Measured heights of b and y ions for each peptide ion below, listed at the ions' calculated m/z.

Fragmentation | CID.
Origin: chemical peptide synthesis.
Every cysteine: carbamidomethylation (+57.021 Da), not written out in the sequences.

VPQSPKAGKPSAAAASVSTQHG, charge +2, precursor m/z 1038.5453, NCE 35
325.187/32 [b3]|412.219/16 [b4]|442.204/19 [y4]|509.272/7 [b5]|529.237/180 [y5]|539.306/12 [b11^2+]|592.289/18 [y13^2+]|610.343/36 [b13^2+]
628.305/53 [y6]|637.367/165 [b6]|645.862/19 [b14^2+]|681.380/63 [b15^2+]|708.404/155 [b7]|715.337/168 [y7]|720.365/19 [y16^2+]|765.425/51 [b8]
774.431/71 [b17^2+]|784.413/52 [y17^2+]|786.374/165 [y8]|832.939/354 [y18^2+]|857.411/109 [y9]|868.471/10 [b19^2+]|876.455/415 [y19^2+]|893.520/433 [b9]
928.448/109 [y10]|932.500/559 [b20^2+]|940.485/176 [y20^2+]|989.011/450 [y21^2+]|999.485/78 [y11]|1001.029/999 [b21^2+]|1077.605/10 [b11]|1148.642/97 [b12]
1183.570/708 [y13]|1219.679/85 [b13]|1290.716/175 [b14]|1311.665/68 [y14]|1361.754/269 [b15]|1368.687/279 [y15]|1439.724/154 [y16]|1448.786/38 [b16]
1547.854/254 [b17]|1634.886/68 [b18]|1664.871/165 [y18]|1735.934/28 [b19]|1751.903/66 [y19]|1863.992/110 [b20]

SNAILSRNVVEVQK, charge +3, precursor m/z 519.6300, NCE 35
147.113/3 [y1]|202.082/231 [b2]|252.145/3 [y4^2+]|273.119/267 [b3]|275.171/21 [y2]|301.679/45 [y5^2+]|351.213/17 [y6^2+]|371.714/106 [b7^2+]
374.240/64 [y3]|386.203/158 [b4]|408.235/21 [y7^2+]|428.735/112 [b8^2+]|478.270/655 [b9^2+]|486.285/62 [y8^2+]|499.287/138 [b5]|503.282/239 [y4]
527.804/22 [b10^2+]|529.801/391 [y9^2+]|586.320/971 [b6]|586.343/971 [y10^2+]|592.325/34 [b11^2+]|602.351/691 [y5]|641.859/53 [b12^2+]|642.885/999 [y11^2+]
678.404/709 [y12^2+]|701.419/62 [y6]|705.889/27 [b13^2+]|735.425/35 [y13^2+]|742.421/20 [b7]|815.462/87 [y7]|856.464/36 [b8]|955.532/19 [b9]
971.563/2 [y8]|1183.643/2 [b11]|1282.711/1 [b12]

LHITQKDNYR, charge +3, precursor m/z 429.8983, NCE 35
175.119/8 [y1]|251.150/279 [b2]|284.130/6 [y4^2+]|297.174/3 [b5^2+]|338.182/11 [y2]|348.177/20 [y5^2+]|361.221/6 [b6^2+]|364.234/65 [b3]
412.206/32 [y6^2+]|418.735/111 [b7^2+]|452.225/45 [y3]|462.730/224 [y7^2+]|465.282/11 [b4]|475.756/3 [b8^2+]|519.272/999 [y8^2+]|557.288/5 [b9^2+]
567.252/110 [y4]|587.802/131 [y9^2+]|593.341/22 [b5]|695.347/33 [y5]|721.436/5 [b6]|823.406/12 [y6]|836.462/1 [b7]|924.453/6 [y7]
1037.537/1 [y8]

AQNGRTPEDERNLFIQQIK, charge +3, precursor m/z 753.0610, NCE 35
260.197/8 [y2]|314.146/3 [b3]|315.203/4 [y5^2+]|363.188/1 [b7^2+]|371.167/16 [b4]|388.255/15 [y3]|445.279/5 [y7^2+]|485.223/6 [b9^2+]
502.300/5 [y8^2+]|516.314/21 [y4]|527.268/12 [b5]|549.744/5 [b10^2+]|580.351/69 [y9^2+]|627.795/27 [b11^2+]|628.316/26 [b6]|629.398/25 [y5]
644.872/999 [y10^2+]|684.816/21 [b12^2+]|702.386/57 [y11^2+]|725.369/65 [b7]|741.358/60 [b13^2+]|766.907/5 [y12^2+]|776.466/15 [y6]|814.892/148 [b14^2+]
815.433/148 [y13^2+]|854.411/42 [b8]|865.957/11 [y14^2+]|871.434/150 [b15^2+]|889.551/12 [y7]|935.464/170 [b16^2+]|944.008/16 [y15^2+]|969.438/570 [b9]
972.518/15 [y16^2+]|999.493/275 [b17^2+]|1003.594/20 [y8]|1029.540/46 [y17^2+]|1056.035/203 [b18^2+]|1093.569/7 [y18^2+]|1098.481/23 [b10]|1159.695/7 [y9]
1288.737/1 [y10]|1368.625/1 [b12]|1403.764/1 [y11]|1741.862/1 [b15]

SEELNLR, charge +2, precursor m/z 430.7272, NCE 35
175.119/44 [y1]|217.082/471 [b2]|258.169/20 [y4^2+]|288.203/62 [y2]|322.690/19 [y5^2+]|346.124/187 [b3]|387.211/44 [y6^2+]|402.246/348 [y3]
459.209/97 [b4]|515.330/324 [y4]|573.251/36 [b5]|644.373/999 [y5]|686.336/29 [b6]|773.415/6 [y6]

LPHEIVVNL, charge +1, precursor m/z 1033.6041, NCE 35
345.213/4 [y3]|348.203/9 [b3]|444.282/3 [y4]|477.246/122 [b4]|557.366/16 [y5]|590.330/163 [b5]|686.408/13 [y6]|689.398/445 [b6]
788.466/669 [b7]|823.467/999 [y7]|902.509/370 [b8]|920.520/61 [y8]

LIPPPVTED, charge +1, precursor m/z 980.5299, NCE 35
324.228/1 [b3]|364.135/1 [y3]|421.281/1 [b4]|463.203/1 [y4]|518.334/1 [b5]|560.256/11 [y5]|617.402/2 [b6]|657.309/17 [y6]
718.450/7 [b7]|754.362/999 [y7]|847.492/14 [b8]|867.446/1 [y8]

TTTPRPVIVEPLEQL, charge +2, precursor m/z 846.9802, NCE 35
260.160/30 [y2]|304.150/1 [b3]|377.216/1 [b7^2+]|389.203/30 [y3]|401.203/2 [b4]|483.293/1 [b9^2+]|502.287/11 [y4]|547.814/4 [b10^2+]
557.304/32 [b5]|596.340/15 [b11^2+]|599.340/638 [y5]|652.882/21 [b12^2+]|654.357/5 [b6]|695.409/219 [y12^2+]|717.404/183 [b13^2+]|728.383/179 [y6]
745.932/192 [y13^2+]|753.425/86 [b7]|781.433/509 [b14^2+]|796.456/7 [y14^2+]|827.451/56 [y7]|866.509/139 [b8]|940.535/44 [y8]|965.578/374 [b9]
1039.603/1 [y9]|1094.620/999 [b10]|1136.656/27 [y10]|1191.673/11 [b11]|1292.757/4 [y11]|1304.757/105 [b12]|1389.810/17 [y12]|1433.800/175 [b13]
1490.858/6 [y13]|1561.858/1 [b14]

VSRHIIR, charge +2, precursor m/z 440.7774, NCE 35
175.119/675 [y1]|187.108/38 [b2]|240.638/7 [b4^2+]|269.677/44 [y4^2+]|288.203/127 [y2]|297.180/92 [b5^2+]|343.209/199 [b3]|347.727/97 [y5^2+]
353.722/157 [b6^2+]|391.243/117 [y6^2+]|401.287/240 [y3]|480.268/94 [b4]|538.346/564 [y4]|593.352/255 [b5]|694.447/9 [y5]|706.436/999 [b6]
781.479/6 [y6]